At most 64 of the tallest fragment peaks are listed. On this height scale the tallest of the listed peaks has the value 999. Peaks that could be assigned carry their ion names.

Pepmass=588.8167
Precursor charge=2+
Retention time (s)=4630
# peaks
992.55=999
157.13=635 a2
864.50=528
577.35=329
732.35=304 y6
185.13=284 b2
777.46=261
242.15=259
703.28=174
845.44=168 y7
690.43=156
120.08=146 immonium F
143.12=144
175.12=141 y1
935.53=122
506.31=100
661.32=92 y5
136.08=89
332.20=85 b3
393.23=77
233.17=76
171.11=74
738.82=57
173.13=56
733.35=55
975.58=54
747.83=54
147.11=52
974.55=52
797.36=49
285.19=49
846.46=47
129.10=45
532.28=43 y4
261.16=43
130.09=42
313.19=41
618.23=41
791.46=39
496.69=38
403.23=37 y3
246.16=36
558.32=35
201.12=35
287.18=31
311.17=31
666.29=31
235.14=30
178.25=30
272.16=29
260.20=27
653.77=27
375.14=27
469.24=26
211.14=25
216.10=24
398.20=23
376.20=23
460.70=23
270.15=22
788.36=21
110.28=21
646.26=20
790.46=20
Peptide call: ALFLAEEIDR 99%
Mods: none | Calculated monoisotopic mass: 1175.6186 Da | Error: +0.2 ppm | Backbone bonds with an ion: 7 of 9 | Cleavage: one end was not made by the enzyme | Residues whose order the peaks leave open: A1-L2, I8-D9

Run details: The origin of the sample is Moorella thermoacetica ATCC 39073. Experimental condition: strain: ATCC 39073. Digestion of the proteins employed trypsin. The peptide ions were fragmented by HCD; the mass spectrometer was Orbitrap Fusion Lumos.